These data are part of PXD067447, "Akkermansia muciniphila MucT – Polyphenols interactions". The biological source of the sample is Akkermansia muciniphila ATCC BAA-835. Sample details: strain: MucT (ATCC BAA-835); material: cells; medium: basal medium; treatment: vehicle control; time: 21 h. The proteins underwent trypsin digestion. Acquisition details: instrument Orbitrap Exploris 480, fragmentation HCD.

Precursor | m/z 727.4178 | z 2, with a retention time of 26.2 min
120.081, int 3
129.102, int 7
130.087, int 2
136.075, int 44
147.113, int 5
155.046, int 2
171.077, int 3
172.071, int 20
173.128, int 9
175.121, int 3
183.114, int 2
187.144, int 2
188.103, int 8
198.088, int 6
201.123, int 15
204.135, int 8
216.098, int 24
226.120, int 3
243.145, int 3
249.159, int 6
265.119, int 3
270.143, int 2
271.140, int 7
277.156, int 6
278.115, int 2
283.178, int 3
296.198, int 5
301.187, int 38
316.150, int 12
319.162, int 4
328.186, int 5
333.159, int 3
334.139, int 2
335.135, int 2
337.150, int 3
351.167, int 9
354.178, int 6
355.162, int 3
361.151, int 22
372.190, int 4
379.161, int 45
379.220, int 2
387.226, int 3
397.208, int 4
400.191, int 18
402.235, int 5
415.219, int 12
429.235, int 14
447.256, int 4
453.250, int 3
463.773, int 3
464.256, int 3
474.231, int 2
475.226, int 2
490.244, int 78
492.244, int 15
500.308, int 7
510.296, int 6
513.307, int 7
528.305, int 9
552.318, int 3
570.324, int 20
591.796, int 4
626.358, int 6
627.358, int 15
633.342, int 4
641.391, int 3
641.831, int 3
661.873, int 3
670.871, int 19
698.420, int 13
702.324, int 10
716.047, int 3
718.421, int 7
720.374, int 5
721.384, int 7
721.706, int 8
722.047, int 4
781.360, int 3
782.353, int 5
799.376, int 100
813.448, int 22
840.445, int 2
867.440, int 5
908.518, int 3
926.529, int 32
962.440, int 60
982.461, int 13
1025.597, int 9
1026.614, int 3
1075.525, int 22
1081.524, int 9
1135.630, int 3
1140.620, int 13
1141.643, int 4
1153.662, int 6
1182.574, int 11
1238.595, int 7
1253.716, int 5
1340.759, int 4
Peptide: ISLDVLDKPATPGK (confident, 99%)
Mods: none
Molecular formula: C65H112N16O21
Theoretical neutral mass: 1452.8188 Da
Matched intensity: 34%
Bonds covered: 12 of 13
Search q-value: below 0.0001
Protein match: Formate--tetrahydrofolate ligase (fhs, B2UN63)
Organism: Akkermansia muciniphila
Residues the ladder does not order: P9-A10
Peak identities: 129.102: y1-H2O | 130.087: y1-NH3 | 147.113: y1 | 173.128: a2 | 183.114: b2-H2O | 201.123: b2 | 204.135: y2 | 270.143: int PAT | 283.178: y3-H2O | 296.198: b3-H2O | 301.187: y3 | 316.150: int SLD | 328.186: int LDV | 402.235: y4 | 415.219: int SLDV | 429.235: b4 | 463.773: y9++ | 500.308: a5 | 510.296: b5-H2O | 513.307: y10++ | 528.305: b5 | 552.318: y6-H2O | 570.324: y6 | 627.358: y12++ | 641.391: b6 | 661.873: y13-H2O++ | 670.871: y13++ | 698.420: y7 | 718.421: precursor-H2O++ | 813.448: y8 | 908.518: y9-H2O | 926.529: y9 | 1025.597: y10 | 1135.630: b11-H2O | 1140.620: y11 | 1153.662: b11 | 1253.716: y12 | 1340.759: y13
Likely co-fragmented peptide: NTYIYPPDPSMR, charge 2, m/z 727.34; its peaks: 216.098: b2 | 379.161: b3 | 490.244: y4 | 492.244: b4 | 702.324: y6 | 799.376: y7 | 962.440: y8 | 1075.525: y9 | 1238.595: y10